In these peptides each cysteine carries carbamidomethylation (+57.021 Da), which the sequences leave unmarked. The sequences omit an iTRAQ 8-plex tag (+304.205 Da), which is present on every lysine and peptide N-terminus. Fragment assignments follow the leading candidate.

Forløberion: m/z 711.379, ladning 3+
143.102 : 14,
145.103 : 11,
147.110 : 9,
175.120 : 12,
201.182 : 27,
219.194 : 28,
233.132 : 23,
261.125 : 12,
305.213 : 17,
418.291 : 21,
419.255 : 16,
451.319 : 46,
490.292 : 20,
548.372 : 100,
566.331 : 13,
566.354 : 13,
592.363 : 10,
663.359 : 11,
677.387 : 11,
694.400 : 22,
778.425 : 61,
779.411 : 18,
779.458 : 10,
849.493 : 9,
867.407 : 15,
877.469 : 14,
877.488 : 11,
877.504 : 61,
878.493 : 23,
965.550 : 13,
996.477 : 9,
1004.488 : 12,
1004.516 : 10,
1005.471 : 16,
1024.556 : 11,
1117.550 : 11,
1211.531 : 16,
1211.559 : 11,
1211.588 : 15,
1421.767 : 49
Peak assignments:
ion	m/z
y1 +K	451.319
y2 +P	548.372
b1 +N	419.255
b2 +A	490.292
b5 +FDD	867.407
b6 +E	996.477
b8 +TN	1211.559
intact tag	305.213
Putative peptide: NAFDDETNPYLPK
Conf.: 0.99
Elemental formula: C82[13C]14H146N22[15N]2O30
Theoretical neutral mass: 2131.1047 Da
Share of listed intensity explained: 28%
Bond coverage: 7 of 12
Precursor neutral mass: 2131.115 Da

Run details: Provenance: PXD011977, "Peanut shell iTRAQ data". The sample material stems from Arachis hypogaea. Recorded for this sample: run type: fraction series; material: shell; extract: high-pH reversed-phase peptide fraction; itraq channels: mixed treatment conditions. Protein cleavage by trypsin. Instrument of acquisition: TripleTOF 5600.